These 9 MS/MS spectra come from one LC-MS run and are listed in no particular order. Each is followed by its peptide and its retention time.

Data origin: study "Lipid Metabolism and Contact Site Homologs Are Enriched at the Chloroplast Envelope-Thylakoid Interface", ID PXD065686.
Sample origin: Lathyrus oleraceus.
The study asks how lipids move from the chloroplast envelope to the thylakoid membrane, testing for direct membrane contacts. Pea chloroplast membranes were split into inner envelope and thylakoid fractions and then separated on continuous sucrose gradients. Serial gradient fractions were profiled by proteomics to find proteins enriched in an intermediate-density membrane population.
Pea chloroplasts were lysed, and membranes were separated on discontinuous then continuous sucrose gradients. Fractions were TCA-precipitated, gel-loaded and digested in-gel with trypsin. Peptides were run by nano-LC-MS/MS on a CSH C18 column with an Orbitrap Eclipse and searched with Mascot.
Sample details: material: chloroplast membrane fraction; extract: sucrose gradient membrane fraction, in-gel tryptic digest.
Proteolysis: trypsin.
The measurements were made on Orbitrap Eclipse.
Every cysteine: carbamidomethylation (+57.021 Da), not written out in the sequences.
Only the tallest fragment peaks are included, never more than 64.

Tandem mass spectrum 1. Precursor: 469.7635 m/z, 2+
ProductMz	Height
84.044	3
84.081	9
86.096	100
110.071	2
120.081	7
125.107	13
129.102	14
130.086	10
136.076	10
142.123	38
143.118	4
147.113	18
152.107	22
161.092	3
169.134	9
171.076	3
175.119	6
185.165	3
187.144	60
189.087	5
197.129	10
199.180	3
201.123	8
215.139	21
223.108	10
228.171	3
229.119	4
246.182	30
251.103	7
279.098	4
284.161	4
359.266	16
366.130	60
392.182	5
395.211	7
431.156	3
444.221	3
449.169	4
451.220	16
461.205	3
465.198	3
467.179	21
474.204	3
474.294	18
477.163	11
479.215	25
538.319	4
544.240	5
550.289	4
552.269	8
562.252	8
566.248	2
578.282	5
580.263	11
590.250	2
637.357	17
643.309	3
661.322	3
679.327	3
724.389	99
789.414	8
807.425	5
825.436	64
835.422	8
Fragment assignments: 147.113 [y1], 246.182 [y2], 359.266 [y3], 474.294 [y4], 637.357 [y5], 724.389 [y6], 825.436 [y7], 215.139 [b2], 580.263 [b5], 129.102 [y1-H2O], 130.086 [y1-NH3], 228.171 [y2-H2O], 807.425 [y7-H2O], 197.129 [b2-H2O], 284.161 [b3-H2O], 562.252 [b5-H2O], 187.144 [a2], 552.269 [a5], 161.092 [internal TS-CO], 171.076 [internal TS-H2O], 189.087 [internal TS], 201.123 [internal DI-CO], 223.108 [internal SY-CO], 229.119 [internal DI], 251.103 [internal SY], 279.098 [internal YD], 366.130 [internal SYD], 392.182 [internal YDI], 467.179 [internal TSYD], 479.215 [internal SYDI], 84.081 [immonium K-NH3], 86.096 [immonium L/I], 136.076 [immonium Y]
Sequences that fit:
1) LTSYDIVK (confidence 99%)
Elution time: 41.9 minutes

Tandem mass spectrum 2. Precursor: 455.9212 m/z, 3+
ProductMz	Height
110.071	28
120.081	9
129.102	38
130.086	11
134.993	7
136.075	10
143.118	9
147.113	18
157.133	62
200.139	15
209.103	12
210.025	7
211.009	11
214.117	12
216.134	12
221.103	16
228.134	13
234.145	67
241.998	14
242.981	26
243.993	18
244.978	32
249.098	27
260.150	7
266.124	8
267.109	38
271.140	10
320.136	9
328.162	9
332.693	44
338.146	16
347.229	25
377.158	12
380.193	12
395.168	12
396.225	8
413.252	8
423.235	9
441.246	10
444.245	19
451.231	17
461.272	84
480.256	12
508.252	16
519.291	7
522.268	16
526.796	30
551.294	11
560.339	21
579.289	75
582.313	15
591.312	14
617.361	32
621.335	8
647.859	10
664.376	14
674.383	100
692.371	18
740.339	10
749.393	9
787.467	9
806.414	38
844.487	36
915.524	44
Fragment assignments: 147.113 [y1], 234.145 [y2], 347.229 [y3], 461.272 [y4], 560.339 [y5], 617.361 [y6], 674.383 [y7], 787.467 [y8], 844.487 [y9], 915.524 [y10], 526.796 [y11++], 591.312 [y12++], 647.859 [y13++], 451.231 [b4], 522.268 [b5], 579.289 [b6], 692.371 [b7], 749.393 [b8], 806.414 [b9], 129.102 [y1-H2O], 130.086 [y1-NH3], 216.134 [y2-H2O], 444.245 [y4-NH3], 582.313 [y12-H2O++], 157.133 [a2], 423.235 [a4], 551.294 [a6], 664.376 [a7], 200.139 [internal NL-CO], 209.103 [internal HA], 214.117 [internal VN], 228.134 [internal NL], 249.098 [internal EH-H2O], 266.124 [internal HAG], 267.109 [internal EH], 271.140 [internal GVN], 320.136 [internal EHA-H2O], 328.162 [internal GGVN], 338.146 [internal EHA], 380.193 [internal LEH], 395.168 [internal EHAG], 110.071 [immonium H]
Sequences that fit:
1) ALEHAGLGGVNLSK (confidence 99%)
Elution time: 42.6 minutes

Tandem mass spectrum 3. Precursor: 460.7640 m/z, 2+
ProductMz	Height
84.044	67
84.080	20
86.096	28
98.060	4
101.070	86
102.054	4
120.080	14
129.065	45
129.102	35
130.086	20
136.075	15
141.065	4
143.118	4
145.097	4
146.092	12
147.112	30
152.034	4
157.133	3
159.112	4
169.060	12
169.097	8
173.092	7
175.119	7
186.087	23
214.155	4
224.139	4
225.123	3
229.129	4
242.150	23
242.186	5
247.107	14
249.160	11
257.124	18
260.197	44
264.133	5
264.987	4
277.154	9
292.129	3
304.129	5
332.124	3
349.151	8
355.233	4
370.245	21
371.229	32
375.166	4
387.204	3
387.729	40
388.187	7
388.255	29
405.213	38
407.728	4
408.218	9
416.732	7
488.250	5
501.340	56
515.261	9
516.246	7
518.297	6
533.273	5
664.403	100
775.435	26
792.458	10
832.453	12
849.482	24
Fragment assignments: 147.112 [y1], 260.197 [y2], 388.255 [y3], 501.340 [y4], 664.403 [y5], 792.458 [y6], 849.482 [y7], 129.065 [b2], 257.124 [b3], 533.273 [b5], 129.102 [y1-H2O], 130.086 [y1-NH3], 242.186 [y2-H2O], 370.245 [y3-H2O], 371.229 [y3-NH3], 775.435 [y6-NH3], 832.453 [y7-NH3], 416.732 [y7-NH3++], 515.261 [b5-H2O], 516.246 [b5-NH3], 101.070 [a2], 229.129 [a3], 186.087 [internal GQ], 214.155 [internal LQ-CO], 242.150 [internal LQ], 249.160 [internal YL-CO], 264.133 [internal QY-CO], 277.154 [internal YL], 292.129 [internal QY], 349.151 [internal GQY], 355.233 [internal LQL], 405.213 [internal QYL], 518.297 [internal YLQL], 84.044 [immonium Q-NH3], 84.080 [immonium K-NH3], 86.096 [immonium L/I], 136.075 [immonium Y]
Sequences that fit:
1) AGQYLQLK (confidence 99%)
Elution time: 35.5 minutes

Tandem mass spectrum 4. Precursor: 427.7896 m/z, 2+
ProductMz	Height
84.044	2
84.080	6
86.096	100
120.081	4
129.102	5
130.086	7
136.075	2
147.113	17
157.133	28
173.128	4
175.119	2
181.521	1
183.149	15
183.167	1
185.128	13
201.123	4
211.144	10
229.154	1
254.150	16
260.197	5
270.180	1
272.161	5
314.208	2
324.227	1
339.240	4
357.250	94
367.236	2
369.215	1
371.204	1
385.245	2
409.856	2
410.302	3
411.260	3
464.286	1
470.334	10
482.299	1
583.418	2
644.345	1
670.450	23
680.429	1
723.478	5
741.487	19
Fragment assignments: 147.113 [y1], 260.197 [y2], 357.250 [y3], 470.334 [y4], 583.418 [y5], 670.450 [y6], 741.487 [y7], 185.128 [b2], 272.161 [b3], 385.245 [b4], 129.102 [y1-H2O], 130.086 [y1-NH3], 339.240 [y3-H2O], 723.478 [y7-H2O], 254.150 [b3-H2O], 367.236 [b4-H2O], 157.133 [a2], 173.128 [internal SL-CO], 183.149 [internal IP-CO], 201.123 [internal SL], 211.144 [internal IP], 314.208 [internal SLI], 324.227 [internal LIP], 411.260 [internal SLIP], 84.080 [immonium K-NH3], 86.096 [immonium L/I]
Sequences that fit:
1) IASLIPIK (confidence 99%)
Elution time: 65.5 minutes

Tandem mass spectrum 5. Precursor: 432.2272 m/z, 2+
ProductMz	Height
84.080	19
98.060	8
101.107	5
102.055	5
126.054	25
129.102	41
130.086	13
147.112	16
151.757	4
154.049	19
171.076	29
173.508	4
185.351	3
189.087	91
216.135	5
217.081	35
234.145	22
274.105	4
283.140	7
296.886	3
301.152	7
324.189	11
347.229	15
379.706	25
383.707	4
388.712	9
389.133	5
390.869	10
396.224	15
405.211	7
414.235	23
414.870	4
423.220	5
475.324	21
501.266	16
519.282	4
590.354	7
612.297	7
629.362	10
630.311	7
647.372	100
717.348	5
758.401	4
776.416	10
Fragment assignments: 147.112 [y1], 234.145 [y2], 347.229 [y3], 475.324 [y4], 590.354 [y5], 647.372 [y6], 324.189 [y6++], 776.416 [y7], 388.712 [y7++], 217.081 [b2], 274.105 [b3], 389.133 [b4], 630.311 [b6], 717.348 [b7], 129.102 [y1-H2O], 130.086 [y1-NH3], 216.135 [y2-H2O], 629.362 [y6-H2O], 758.401 [y7-H2O], 379.706 [y7-H2O++], 612.297 [b6-H2O], 189.087 [a2], 423.220 [p-H2O++], 301.152 [internal GDK], 414.235 [internal GDKL], 84.080 [immonium K-NH3], 101.107 [immonium K], 102.055 [immonium E]
Sequences that fit:
1) SEGDKLSK (confidence 99%)
Elution time: 10.9 minutes

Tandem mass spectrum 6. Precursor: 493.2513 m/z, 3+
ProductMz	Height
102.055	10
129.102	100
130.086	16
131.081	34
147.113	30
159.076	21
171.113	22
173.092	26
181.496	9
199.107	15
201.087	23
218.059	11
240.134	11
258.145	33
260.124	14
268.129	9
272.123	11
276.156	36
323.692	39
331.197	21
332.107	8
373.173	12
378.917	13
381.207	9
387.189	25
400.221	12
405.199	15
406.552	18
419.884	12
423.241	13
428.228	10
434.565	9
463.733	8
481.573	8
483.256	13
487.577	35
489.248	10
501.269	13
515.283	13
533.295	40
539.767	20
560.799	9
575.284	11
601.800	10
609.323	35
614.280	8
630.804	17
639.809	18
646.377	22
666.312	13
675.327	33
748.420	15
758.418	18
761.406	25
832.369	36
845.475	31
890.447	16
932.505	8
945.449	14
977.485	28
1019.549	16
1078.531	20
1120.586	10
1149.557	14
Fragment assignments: 147.113 [y1], 276.156 [y2], 405.199 [y3], 533.295 [y4], 646.377 [y5], 323.692 [y5++], 761.406 [y6], 381.207 [y6++], 890.447 [y7], 977.485 [y8], 489.248 [y8++], 1078.531 [y9], 539.767 [y9++], 1149.557 [y10], 575.284 [y10++], 639.809 [y11++], 675.327 [y12++], 400.221 [b4], 501.269 [b5], 832.369 [b8], 945.449 [b9], 601.800 [b11++], 666.312 [b12++], 129.102 [y1-H2O], 130.086 [y1-NH3], 258.145 [y2-H2O], 387.189 [y3-H2O], 515.283 [y4-H2O], 630.804 [y11-H2O++], 483.256 [b5-H2O], 487.577 [p-NH3+++], 173.092 [internal AT], 201.087 [internal AE], 260.124 [internal ATS], 272.123 [internal AEA], 332.107 [internal SED], 373.173 [internal AEAT], 102.055 [immonium E]
Sequences that fit:
1) KAEATSEDLKEEK (confidence 99%)
Elution time: 12.4 minutes

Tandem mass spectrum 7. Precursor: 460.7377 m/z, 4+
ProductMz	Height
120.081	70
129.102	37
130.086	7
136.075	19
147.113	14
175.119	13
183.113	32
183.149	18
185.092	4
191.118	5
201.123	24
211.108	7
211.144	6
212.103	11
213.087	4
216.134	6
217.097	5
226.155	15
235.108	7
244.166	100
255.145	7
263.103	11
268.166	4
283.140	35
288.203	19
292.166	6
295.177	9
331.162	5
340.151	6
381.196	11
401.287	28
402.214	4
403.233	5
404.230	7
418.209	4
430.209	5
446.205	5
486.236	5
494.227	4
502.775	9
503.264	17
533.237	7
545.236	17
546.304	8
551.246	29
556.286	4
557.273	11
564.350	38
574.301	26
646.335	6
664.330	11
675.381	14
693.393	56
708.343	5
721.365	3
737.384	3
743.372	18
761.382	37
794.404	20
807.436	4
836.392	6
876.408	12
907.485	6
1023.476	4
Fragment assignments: 147.113 [y1], 244.166 [y2], 737.384 [y6], 794.404 [y7], 907.485 [y8], 502.775 [y9++], 292.166 [b2], 503.264 [b5], 574.301 [b6], 721.365 [b7], 836.392 [b8], 129.102 [y1-H2O], 130.086 [y1-NH3], 226.155 [y2-H2O], 486.236 [b5-NH3], 556.286 [b6-H2O], 557.273 [b6-NH3], 546.304 [a6], 212.103 [internal PGG], 268.166 [internal PLG], 283.140 [internal PGGA], 331.162 [internal SKD], 430.209 [internal PGGAF], 494.227 [internal YSKD], 545.236 [internal PGGAFD], 120.081 [immonium F], 136.075 [immonium Y]
Sequences that fit:
1) KYPGGAFDPLGYSKDPK (confidence 99%)
Elution time: 54.7 minutes

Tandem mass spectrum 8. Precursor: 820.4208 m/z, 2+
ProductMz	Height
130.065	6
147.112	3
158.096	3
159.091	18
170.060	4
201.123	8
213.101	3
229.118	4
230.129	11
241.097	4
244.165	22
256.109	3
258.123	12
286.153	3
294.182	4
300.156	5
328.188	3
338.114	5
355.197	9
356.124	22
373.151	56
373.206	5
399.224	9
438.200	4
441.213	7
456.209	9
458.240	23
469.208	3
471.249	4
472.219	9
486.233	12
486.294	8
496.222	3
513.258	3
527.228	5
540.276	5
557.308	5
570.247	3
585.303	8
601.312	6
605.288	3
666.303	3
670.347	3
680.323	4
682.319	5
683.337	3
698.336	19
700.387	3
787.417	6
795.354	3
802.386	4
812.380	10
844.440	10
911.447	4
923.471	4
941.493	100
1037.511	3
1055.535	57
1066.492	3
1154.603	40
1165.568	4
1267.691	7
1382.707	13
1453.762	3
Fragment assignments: 147.112 [y1], 244.165 [y2], 373.206 [y3], 486.294 [y4], 601.312 [y5], 700.387 [y6], 787.417 [y7], 844.440 [y8], 941.493 [y9], 471.249 [y9++], 1055.535 [y10], 1154.603 [y11], 1267.691 [y12], 1382.707 [y13], 1453.762 [y14], 258.123 [b2], 373.151 [b3], 486.233 [b4], 585.303 [b5], 355.197 [y3-H2O], 682.319 [b6-NH3], 230.129 [a2], 458.240 [a4], 557.308 [a5], 201.123 [internal DI-CO], 229.118 [internal DI], 300.156 [internal ADI], 328.188 [internal DIV], 399.224 [internal ADIV], 456.209 [internal PGSVD], 159.091 [immonium W]
Sequences that fit:
1) WADIVNPGSVDIEPK (confidence 99%)
Elution time: 80.7 minutes

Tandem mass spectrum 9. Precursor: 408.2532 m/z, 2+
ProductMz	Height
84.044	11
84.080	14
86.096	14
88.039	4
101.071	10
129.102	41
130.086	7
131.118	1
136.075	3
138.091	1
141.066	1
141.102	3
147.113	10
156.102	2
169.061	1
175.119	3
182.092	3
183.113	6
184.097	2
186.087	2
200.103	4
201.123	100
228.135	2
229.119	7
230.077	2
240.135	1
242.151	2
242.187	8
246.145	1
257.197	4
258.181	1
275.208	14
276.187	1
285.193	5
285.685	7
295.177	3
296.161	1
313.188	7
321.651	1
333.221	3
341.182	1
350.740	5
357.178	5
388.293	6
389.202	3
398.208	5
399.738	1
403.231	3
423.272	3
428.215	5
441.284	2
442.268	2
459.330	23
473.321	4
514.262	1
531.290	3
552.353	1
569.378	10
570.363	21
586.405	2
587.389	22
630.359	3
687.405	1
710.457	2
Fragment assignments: 147.113 [y1], 275.208 [y2], 388.293 [y3], 459.330 [y4], 587.389 [y5], 350.740 [y6++], 229.119 [b2], 357.178 [b3], 428.215 [b4], 129.102 [y1-H2O], 130.086 [y1-NH3], 257.197 [y2-H2O], 258.181 [y2-NH3], 570.363 [y5-NH3], 285.685 [y5-NH3++], 88.039 [a1], 201.123 [a2], 399.738 [p-NH3++], 200.103 [internal QA], 242.151 [internal LQ], 242.187 [internal LK], 313.188 [internal LQA], 441.284 [internal QALK], 84.044 [immonium Q-NH3], 84.080 [immonium K-NH3], 86.096 [immonium L/I], 101.071 [immonium Q]
Sequences that fit:
1) DLQALKK (confidence 99%)
Elution time: 15.5 minutes